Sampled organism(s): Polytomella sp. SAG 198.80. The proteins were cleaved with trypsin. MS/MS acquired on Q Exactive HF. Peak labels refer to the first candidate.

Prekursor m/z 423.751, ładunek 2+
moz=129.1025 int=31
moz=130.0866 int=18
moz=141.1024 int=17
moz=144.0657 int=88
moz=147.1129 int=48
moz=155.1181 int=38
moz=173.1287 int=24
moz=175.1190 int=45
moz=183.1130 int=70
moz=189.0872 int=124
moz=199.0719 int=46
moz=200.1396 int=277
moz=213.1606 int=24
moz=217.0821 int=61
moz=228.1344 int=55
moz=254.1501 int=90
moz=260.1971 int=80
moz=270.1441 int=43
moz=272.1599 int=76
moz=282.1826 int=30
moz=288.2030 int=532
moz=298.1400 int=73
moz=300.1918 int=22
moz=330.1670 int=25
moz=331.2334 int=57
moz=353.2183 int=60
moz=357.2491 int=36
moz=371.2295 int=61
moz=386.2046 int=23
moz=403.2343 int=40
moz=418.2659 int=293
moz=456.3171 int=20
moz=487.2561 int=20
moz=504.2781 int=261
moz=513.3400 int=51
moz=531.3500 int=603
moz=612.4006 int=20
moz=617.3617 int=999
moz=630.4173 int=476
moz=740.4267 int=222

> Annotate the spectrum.
147.1129 → y1 +K
260.1971 → y2 +L
331.2334 → y3 +A
418.2659 → y4 +S
531.3500 → y5 +L
630.4173 → y6 +V
217.0821 → b2 +DT
129.1025 → y1-18
130.0866 → y1-17
513.3400 → y5-18
199.0719 → b2-18
298.1400 → b3-18
189.0872 → a2
254.1501 → int LSA-18
272.1599 → int LSA
282.1826 → int VLS-18
300.1918 → int VLS
371.2295 → int VLSA

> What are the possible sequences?
DTVLSALK
Posterior probability: 99%

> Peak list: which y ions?
y1, y2, y3, y4, y5 and y6.

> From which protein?
Uncharacterized protein (PPAR00522_LOCUS3193, A0A7S0UQX3, Polytomella parva), residues 259 to 266.

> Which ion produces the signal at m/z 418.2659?
The peak at m/z 418.2659 is assigned to y4, which represents the last 4 residues (SALK), charge 1+.